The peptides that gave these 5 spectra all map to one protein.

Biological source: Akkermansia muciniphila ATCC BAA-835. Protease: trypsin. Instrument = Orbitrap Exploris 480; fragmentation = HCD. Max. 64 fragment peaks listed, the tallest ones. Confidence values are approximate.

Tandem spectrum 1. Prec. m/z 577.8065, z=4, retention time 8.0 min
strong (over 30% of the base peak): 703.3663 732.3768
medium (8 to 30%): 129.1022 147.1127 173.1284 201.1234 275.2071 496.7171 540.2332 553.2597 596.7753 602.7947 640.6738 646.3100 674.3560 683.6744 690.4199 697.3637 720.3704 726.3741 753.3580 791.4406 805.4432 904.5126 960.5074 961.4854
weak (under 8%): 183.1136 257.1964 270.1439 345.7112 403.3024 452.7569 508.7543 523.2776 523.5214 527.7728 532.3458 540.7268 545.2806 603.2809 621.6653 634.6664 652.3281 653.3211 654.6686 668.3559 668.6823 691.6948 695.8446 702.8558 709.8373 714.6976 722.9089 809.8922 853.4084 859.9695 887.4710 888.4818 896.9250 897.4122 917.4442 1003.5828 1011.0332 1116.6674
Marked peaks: {"y1 +K": 147.1127, "y2 +K": 275.2071, "y3 +K": 403.3024, "y4 +E": 532.3458, "y6 +SA": 690.4199, "y6 2+": 345.7112, "y7 +D": 805.4432, "y8 +V": 904.5126, "y8 2+": 452.7569, "y9 +V": 1003.5828, "y10 +L": 1116.6674, "y13 2+ +RGD": 722.9089, "y14 2+ +H": 791.4406, "y15 2+ +H": 859.9695, "y16 2+ +G": 888.4818, "y17 3+ +S": 621.6653, "y18 2+ +G": 960.5074, "y18 3+": 640.6738, "y19 2+ +T": 1011.0332, "y19 3+": 674.3560, "y20 3+ +S": 703.3663, "y21 3+ +S": 732.3768, "b2 +IS": 201.1234, "b12 2+": 596.7753, "b13 2+ +L": 653.3211, "b14 2+ +V": 702.8558, "b16 2+ +VD": 809.8922, "b17 2+ +S": 853.4084, "y1-H2O": 129.1022, "y2-H2O": 257.1964, "b2-H2O": 183.1136, "b3-H2O": 270.1439, "a2": 173.1284}
Proposed peptide: ISSTGSGHHRGDLVVDSAEKKK (99%)

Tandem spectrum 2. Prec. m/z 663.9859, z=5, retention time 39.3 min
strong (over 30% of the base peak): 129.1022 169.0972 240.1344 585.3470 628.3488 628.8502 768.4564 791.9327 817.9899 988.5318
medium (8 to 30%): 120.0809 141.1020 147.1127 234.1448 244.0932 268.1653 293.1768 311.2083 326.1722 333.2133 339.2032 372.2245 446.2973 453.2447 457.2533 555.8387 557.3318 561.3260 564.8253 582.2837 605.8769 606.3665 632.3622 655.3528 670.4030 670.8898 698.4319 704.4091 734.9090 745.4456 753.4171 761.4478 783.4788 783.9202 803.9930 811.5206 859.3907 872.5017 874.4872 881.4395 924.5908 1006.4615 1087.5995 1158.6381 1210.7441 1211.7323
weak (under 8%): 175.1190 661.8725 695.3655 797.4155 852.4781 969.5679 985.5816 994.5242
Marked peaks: {"y1 +K": 147.1127, "y5": 585.3470, "y5 2+": 293.1768, "y6 +I": 698.4319, "y7 +I": 811.5206, "y8 +I": 924.5908, "y10 2+ +GE": 555.8387, "y11 +T": 1211.7323, "y11 2+": 606.3665, "y13 2+ +EQ": 734.9090, "y14 2+ +N": 791.9327, "b5": 557.3318, "b6 +L": 670.4030, "b9 +LGE": 969.5679, "b11 +KI": 1210.7441, "b11 2+": 605.8769, "b14 2+ +PLD": 768.4564, "b15 2+ +V": 817.9899, "y1-H2O": 129.1022, "y12-NH3 2+": 661.8725, "b3-H2O": 311.2083, "PLD internal": 326.1722}
Proposed peptide: KLSDILLGEKIPLDVVNEQTGEIIIPANRK (99%)

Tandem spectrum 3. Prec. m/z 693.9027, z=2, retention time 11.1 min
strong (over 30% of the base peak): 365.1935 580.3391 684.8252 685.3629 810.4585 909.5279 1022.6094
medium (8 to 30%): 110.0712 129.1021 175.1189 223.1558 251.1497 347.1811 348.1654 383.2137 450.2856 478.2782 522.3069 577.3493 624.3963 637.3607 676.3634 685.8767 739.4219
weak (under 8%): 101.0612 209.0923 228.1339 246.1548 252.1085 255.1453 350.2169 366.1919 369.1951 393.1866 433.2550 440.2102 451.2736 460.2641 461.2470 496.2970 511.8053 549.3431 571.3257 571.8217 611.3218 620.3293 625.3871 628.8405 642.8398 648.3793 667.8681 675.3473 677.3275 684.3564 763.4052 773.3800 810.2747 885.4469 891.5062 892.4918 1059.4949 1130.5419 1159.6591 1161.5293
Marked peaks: {"y1 +R": 175.1189, "y2 +A": 246.1548, "y3 +H": 383.2137, "y4 +I": 496.2970, "y5 +K": 624.3963, "y6 +D": 739.4219, "y7 +A": 810.4585, "y8 +V": 909.5279, "y9 +L": 1022.6094, "y9 2+": 511.8053, "y10 +H": 1159.6591, "y10 2+": 580.3391, "y11 2+ +N": 637.3607, "b2 +LN": 228.1339, "b3 +H": 365.1935, "b4 +L": 478.2782, "b5 +V": 577.3493, "b6 +A": 648.3793, "b7 +D": 763.4052, "b8 +K": 891.5062, "b10 2+ +IH": 571.3257, "y3-NH3": 366.1919, "y8-NH3": 892.4918, "y10-NH3 2+": 571.8217, "y11-NH3 2+": 628.8405, "b3-H2O": 347.1811, "b3-NH3": 348.1654, "b4-H2O": 460.2641, "b4-NH3": 461.2470, "a4": 450.2856, "HL-CO internal": 223.1558, "HL internal": 251.1497, "NH internal": 252.1085, "HLV internal": 350.2169, "imm H": 110.0712}
Proposed peptide: LNHLVADKIHAR (99%)

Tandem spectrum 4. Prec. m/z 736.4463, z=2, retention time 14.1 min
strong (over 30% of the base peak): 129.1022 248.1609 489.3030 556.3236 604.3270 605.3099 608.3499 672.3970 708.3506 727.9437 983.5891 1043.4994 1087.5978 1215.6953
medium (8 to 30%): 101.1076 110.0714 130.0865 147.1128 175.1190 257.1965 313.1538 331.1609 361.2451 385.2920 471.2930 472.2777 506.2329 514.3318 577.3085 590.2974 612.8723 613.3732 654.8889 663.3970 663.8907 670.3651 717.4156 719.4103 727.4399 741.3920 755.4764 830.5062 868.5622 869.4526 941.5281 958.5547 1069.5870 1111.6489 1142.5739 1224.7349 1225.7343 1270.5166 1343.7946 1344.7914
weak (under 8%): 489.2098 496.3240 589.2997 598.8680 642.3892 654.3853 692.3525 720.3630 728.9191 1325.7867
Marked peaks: {"y1 +K": 147.1128, "y2 +T": 248.1609, "y3 +L": 361.2451, "y4 +Q": 489.3030, "y5 +D": 604.3270, "y6 +I": 717.4156, "y7 +L": 830.5062, "y8 +Q": 958.5547, "y9 +E": 1087.5978, "y10 +K": 1215.6953, "y10 2+": 608.3499, "y11 +K": 1343.7946, "y11 2+": 672.3970, "b2 +KK": 257.1965, "b3 +K": 385.2920, "b4 +E": 514.3318, "b5 +Q": 642.3892, "b6 +L": 755.4764, "b7 +I": 868.5622, "b8 +D": 983.5891, "b9 +Q": 1111.6489, "b9 2+": 556.3236, "b10 +L": 1224.7349, "b10 2+": 612.8723, "b11 +T": 1325.7867, "b11 2+": 663.3970, "y1-H2O": 129.1022, "y1-NH3": 130.0865, "y4-H2O": 471.2930, "y4-NH3": 472.2777, "y8-NH3": 941.5281, "y9-H2O": 1069.5870, "y11-NH3 2+": 663.8907, "b4-H2O": 496.3240, "b11-H2O 2+": 654.3853, "b11-NH3 2+": 654.8889, "a1": 101.1076, "p-H2O 2+": 727.4399, "b10 2+ isotope": 613.3732, "p-H2O 2+ isotope": 727.9437, "b10 isotope": 1225.7343, "y11 isotope": 1344.7914}
Proposed peptide: KKKEQLIDQLTK (99%)

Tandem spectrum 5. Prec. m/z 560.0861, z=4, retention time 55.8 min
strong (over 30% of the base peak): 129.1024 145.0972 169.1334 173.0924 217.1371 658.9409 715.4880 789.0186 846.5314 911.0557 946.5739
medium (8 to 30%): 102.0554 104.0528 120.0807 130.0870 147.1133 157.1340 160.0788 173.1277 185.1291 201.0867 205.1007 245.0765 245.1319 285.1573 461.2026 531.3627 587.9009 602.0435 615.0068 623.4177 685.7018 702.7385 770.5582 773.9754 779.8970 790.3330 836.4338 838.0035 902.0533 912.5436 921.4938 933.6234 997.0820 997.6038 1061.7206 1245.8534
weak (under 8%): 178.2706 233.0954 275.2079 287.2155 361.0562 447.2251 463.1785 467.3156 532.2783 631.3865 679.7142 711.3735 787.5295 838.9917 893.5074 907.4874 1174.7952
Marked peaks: {"y1 +K": 147.1133, "y2 +K": 275.2079, "y6": 770.5582, "y7 +Y": 933.6234, "y7 2+": 467.3156, "y8 +K": 1061.7206, "y8 2+": 531.3627, "y9 +L": 1174.7952, "y9 2+": 587.9009, "y10 +A": 1245.8534, "y10 2+": 623.4177, "y11 2+ +A": 658.9409, "y12 2+ +L": 715.4880, "y13 2+ +F": 789.0186, "y14 2+ +D": 846.5314, "y15 2+ +E": 911.0557, "y16 2+ +A": 946.5739, "y16 3+": 631.3865, "y17 2+ +T": 997.0820, "b2 +LM": 245.1319, "y1-H2O": 129.1024, "y1-NH3": 130.0870, "y15-H2O 2+": 902.0533, "b7-H2O": 790.3330, "a2": 217.1371, "TA-CO internal": 145.0972, "LA-CO internal": 157.1340, "TA internal": 173.0924, "LA internal": 185.1291, "AE internal": 201.0867, "MT-CO internal": 205.1007, "MT internal": 233.0954, "ED internal": 245.0765, "DFLA internal": 447.2251, "AEDF internal": 463.1785, "imm E": 102.0554, "imm M": 104.0528, "imm F": 120.0807}
Proposed peptide: LMTAEDFLAALKYLLRLKK (99%)

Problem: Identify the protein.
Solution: DNA-directed RNA polymerase subunit beta (rpoB, B2UQY2).

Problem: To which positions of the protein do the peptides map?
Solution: LMTAEDFLAALKYLLRLKK (351-369), ISSTGSGHHRGDLVVDSAEKKK (881-902), KKKEQLIDQLTK (913-924), KLSDILLGEKIPLDVVNEQTGEIIIPANRK (925-954), LNHLVADKIHAR (1164-1175).

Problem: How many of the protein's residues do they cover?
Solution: The peptides include 95 of the 1312 residues of the protein (7%).